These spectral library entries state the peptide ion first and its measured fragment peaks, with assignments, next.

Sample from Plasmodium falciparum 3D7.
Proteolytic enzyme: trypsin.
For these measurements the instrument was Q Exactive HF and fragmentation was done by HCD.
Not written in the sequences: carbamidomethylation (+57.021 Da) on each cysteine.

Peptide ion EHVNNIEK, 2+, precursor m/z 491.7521
70.066/34
72.081/29 = V immonium
84.045/24 = E-H2O immonium
84.081/92 = K-NH3 immonium
86.097/68 = L/I immonium
87.056/13 = N immonium
88.040/10
101.071/8
102.055/34 = a1
104.598/6
110.072/96 = H immonium
112.087/7
112.809/6
115.087/9
120.081/15
129.066/5
129.103/100 = y1-H2O
130.086/47 = y1-NH3
136.076/21
138.110/6
147.113/43 = y1
155.081/7
156.078/7
166.061/17
173.797/6
175.120/10
176.082/13
209.092/19
209.139/7
210.025/8
214.118/17 = internal VN
220.191/66
220.219/43
221.103/49
226.118/14
229.092/22 = internal NN
237.136/8
239.114/6 = a2
240.134/10
249.098/78 = b2-H2O
258.145/23 = y2-H2O
267.110/55 = b2
276.154/16 = y2
320.168/6
328.160/21 = internal VNN
342.180/7
348.166/11 = b3-H2O
366.173/8 = b3
379.186/8
389.237/7 = y3
427.227/10 = y7++
465.219/8 = internal HVNN
576.251/18 = b5-H2O
617.323/11 = y5
716.390/11 = y6
995.721/8
Conf.: 0.99

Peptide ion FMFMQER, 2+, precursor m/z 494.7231
70.066/33
72.081/30
74.061/5
84.045/13 = E-H2O immonium
84.081/38
86.097/95
87.056/4
88.040/3
91.055/4
101.072/12 = Q immonium
102.056/5 = E immonium
104.053/15 = M immonium
106.066/3
110.072/17
112.088/4 = R-NH3 immonium
116.071/4
119.050/3
120.081/100 = F immonium
129.102/51
130.050/4
130.087/15
136.076/31
143.118/3
147.077/4
147.113/23
158.095/13 = y1-NH3
166.087/3
173.129/9
175.119/27 = y1
183.113/3
183.150/4
197.129/6
199.181/4
201.124/9
203.118/93
211.145/9
215.139/4
220.529/27
226.119/3
228.133/3
231.113/4
251.122/46 = a2
251.151/3
260.107/4
260.197/3
270.182/4
279.116/11 = b2
288.203/4
294.181/7
304.163/3 = y2
319.113/4
324.226/11
397.181/5
398.171/4
407.175/3 = internal FMQ
415.192/4 = y3-NH3
432.222/7 = y3
437.313/5
476.261/6
563.259/14 = y4
693.300/3 = y5-NH3
710.331/39 = y5
841.367/7 = y6
842.385/3
Conf.: 0.99